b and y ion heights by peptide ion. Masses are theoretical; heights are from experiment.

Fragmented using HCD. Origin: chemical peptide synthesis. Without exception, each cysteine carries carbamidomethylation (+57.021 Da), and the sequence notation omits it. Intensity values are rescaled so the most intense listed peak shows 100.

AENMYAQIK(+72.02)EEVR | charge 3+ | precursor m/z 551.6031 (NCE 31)
- 175.119 (100) y1,
- 201.087 (29) b2,
- 274.187 (17) y2,
- 315.130 (21) b3,
- 366.698 (7) y5^2,
- 403.230 (31) y3,
- 423.240 (12) y6^2,
- 446.170 (11) b4,
- 487.269 (7) y7^2,
- 522.788 (5) y8^2,
- 532.273 (38) y4,
- 609.234 (12) b5,
- 680.271 (11) b6,
- 732.389 (82) y5,
- 808.329 (2) b7,
- 845.473 (45) y6,
- 921.413 (12) b8,
- 973.531 (6) y7,
- 1044.568 (15) y8,
- 1121.530 (1) b9,
- 1207.632 (1) y9

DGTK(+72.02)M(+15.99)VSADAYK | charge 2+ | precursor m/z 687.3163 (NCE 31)
- 147.113 (60) y1,
- 173.056 (28) b2,
- 274.103 (15) b3,
- 310.176 (41) y2,
- 377.193 (5) y7^2,
- 381.213 (35) y3,
- 404.181 (1) b7^2,
- 450.710 (1) y8^2,
- 474.219 (9) b4,
- 496.240 (32) y4,
- 550.768 (27) y9^2,
- 567.277 (21) y5,
- 601.292 (7) y10^2,
- 621.255 (10) b5,
- 629.803 (2) y11^2,
- 654.309 (100) y6,
- 720.323 (5) b6,
- 753.378 (65) y7,
- 807.355 (1) b7,
- 900.413 (85) y8,
- 993.419 (1) b9,
- 1064.456 (1) b10,
- 1100.529 (21) y9

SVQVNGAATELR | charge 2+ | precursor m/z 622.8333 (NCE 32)
- 175.119 (23) y1,
- 187.108 (46) b2,
- 288.203 (20) y2,
- 315.166 (61) b3,
- 330.687 (1) y6^2,
- 359.198 (1) y7^2,
- 414.235 (6) b4,
- 416.220 (1) y8^2,
- 417.246 (7) y3,
- 518.293 (17) y4,
- 528.278 (1) b5,
- 579.317 (9) y11^2,
- 585.299 (1) b6,
- 589.330 (27) y5,
- 656.336 (1) b7,
- 660.367 (11) y6,
- 717.389 (45) y7,
- 727.373 (1) b8,
- 828.421 (1) b9,
- 831.432 (100) y8,
- 930.500 (58) y9,
- 1058.559 (22) y10,
- 1070.548 (1) b11

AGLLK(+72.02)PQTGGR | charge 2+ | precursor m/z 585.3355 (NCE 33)
- 129.066 (1) b2,
- 175.119 (3) y1,
- 232.140 (1) y2,
- 242.150 (20) b3,
- 289.162 (2) y3,
- 308.164 (2) y6^2,
- 355.234 (6) b4,
- 390.210 (2) y4,
- 408.222 (4) y7^2,
- 464.764 (1) y8^2,
- 518.268 (1) y5,
- 555.350 (2) b5,
- 615.321 (100) y6,
- 815.437 (23) y7,
- 928.521 (11) y8,
- 1041.605 (1) y9

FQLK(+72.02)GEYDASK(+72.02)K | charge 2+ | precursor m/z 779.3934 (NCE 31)
- 147.113 (11) y1,
- 276.134 (100) b2,
- 347.229 (10) y2,
- 389.218 (19) b3,
- 434.261 (13) y3,
- 505.298 (27) y4,
- 527.248 (1) b8^2,
- 585.288 (6) y9^2,
- 589.334 (2) b4,
- 620.325 (9) y5,
- 641.830 (2) y10^2,
- 646.356 (2) b5,
- 783.388 (17) y6,
- 912.431 (13) y7,
- 969.452 (64) y8,
- 1169.568 (25) y9,
- 1282.652 (33) y10

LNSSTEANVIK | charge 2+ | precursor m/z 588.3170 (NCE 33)
- 147.113 (29) y1,
- 228.134 (51) b2,
- 260.197 (18) y2,
- 315.166 (12) b3,
- 359.265 (9) y3,
- 402.198 (1) b4,
- 431.237 (2) y8^2,
- 473.308 (12) y4,
- 474.753 (2) y9^2,
- 544.345 (28) y5,
- 673.388 (25) y6,
- 774.436 (49) y7,
- 817.369 (1) b8,
- 861.468 (40) y8,
- 916.437 (2) b9,
- 948.500 (100) y9,
- 1062.543 (27) y10

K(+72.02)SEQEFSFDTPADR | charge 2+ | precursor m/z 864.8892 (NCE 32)
- 175.119 (100) y1,
- 288.155 (41) b2,
- 290.146 (9) y2,
- 411.193 (6) y7^2,
- 417.198 (38) b3,
- 458.236 (69) y4,
- 545.257 (15) b4,
- 559.283 (65) y5,
- 674.299 (22) b5,
- 674.310 (22) y6,
- 821.368 (50) b6,
- 821.379 (50) y7,
- 908.400 (57) b7,
- 908.411 (57) y8,
- 1055.468 (45) b8,
- 1055.479 (45) y9,
- 1170.495 (3) b9,
- 1184.522 (37) y10,
- 1312.580 (13) y11,
- 1441.623 (23) y12,
- 1528.655 (5) y13

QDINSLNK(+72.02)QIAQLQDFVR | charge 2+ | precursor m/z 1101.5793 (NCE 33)
- 175.119 (62) y1,
- 244.093 (29) b2,
- 274.187 (6) y2,
- 357.177 (22) b3,
- 421.256 (43) y3,
- 536.283 (23) y4,
- 558.252 (9) b5,
- 664.341 (21) y5,
- 671.336 (6) b6,
- 777.425 (41) y6,
- 905.484 (39) y7,
- 976.521 (100) y8,
- 1037.550 (6) y17^2,
- 1089.605 (67) y9,
- 1217.664 (63) y10,
- 1417.780 (37) y11,
- 1531.823 (64) y12,
- 1644.907 (18) y13,
- 1731.939 (18) y14,
- 1845.982 (13) y15

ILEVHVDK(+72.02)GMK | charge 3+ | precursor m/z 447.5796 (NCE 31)
- 147.113 (30) y1,
- 227.175 (12) b2,
- 278.153 (3) y2,
- 335.175 (7) y3,
- 356.218 (2) b3,
- 443.726 (81) y7^2,
- 455.286 (1) b4,
- 493.260 (38) y8^2,
- 503.782 (2) b8^2,
- 535.291 (22) y4,
- 557.782 (42) y9^2,
- 592.345 (1) b5,
- 614.324 (100) y10^2,
- 650.318 (22) y5,
- 749.386 (34) y6,
- 806.441 (1) b7,
- 886.445 (23) y7,
- 985.514 (7) y8,
- 1114.556 (4) y9

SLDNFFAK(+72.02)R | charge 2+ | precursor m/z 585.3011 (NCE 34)
- 175.119 (44) y1,
- 201.123 (35) b2,
- 316.150 (14) b3,
- 370.708 (2) y5^2,
- 375.235 (16) y2,
- 430.193 (4) b4,
- 446.272 (49) y3,
- 577.262 (6) b5,
- 593.341 (97) y4,
- 740.409 (44) y5,
- 854.452 (51) y6,
- 969.479 (100) y7

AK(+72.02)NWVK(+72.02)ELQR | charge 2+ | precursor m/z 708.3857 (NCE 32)
- 175.119 (24) y1,
- 272.160 (76) b2,
- 303.178 (16) y2,
- 386.203 (46) b3,
- 416.262 (17) y3,
- 436.237 (1) b6^2,
- 515.788 (1) y7^2,
- 545.304 (26) y4,
- 557.301 (2) b8^2,
- 572.283 (15) b4,
- 621.330 (1) b9^2,
- 671.351 (4) b5,
- 672.867 (1) y9^2,
- 745.420 (78) y5,
- 844.489 (58) y6,
- 871.467 (2) b6,
- 1030.568 (53) y7,
- 1113.594 (1) b8,
- 1144.611 (100) y8

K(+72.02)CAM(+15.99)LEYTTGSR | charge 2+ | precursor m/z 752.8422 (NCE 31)
- 175.119 (100) y1,
- 319.172 (11) y3,
- 361.154 (9) b2,
- 407.190 (5) y7^2,
- 420.220 (16) y4,
- 492.712 (7) b7^2,
- 521.268 (26) y5,
- 543.236 (2) b8^2,
- 572.769 (1) y10^2,
- 622.270 (3) b10^2,
- 665.786 (8) b11^2,
- 684.331 (39) y6,
- 813.374 (46) y7,
- 926.458 (46) y8,
- 1073.493 (10) y9,
- 1144.530 (23) y10

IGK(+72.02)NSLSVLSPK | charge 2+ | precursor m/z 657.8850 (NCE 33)
- 147.113 (34) y1,
- 171.113 (11) b2,
- 244.166 (73) y2,
- 331.198 (59) y3,
- 371.229 (53) b3,
- 372.237 (3) y7^2,
- 444.282 (22) y4,
- 485.272 (6) b4,
- 543.350 (11) y5,
- 572.304 (6) b5,
- 572.832 (10) y10^2,
- 601.343 (27) y11^2,
- 630.382 (42) y6,
- 743.466 (35) y7,
- 830.498 (56) y8,
- 871.488 (3) b8,
- 944.541 (100) y9,
- 1144.657 (12) y10,
- 1201.679 (56) y11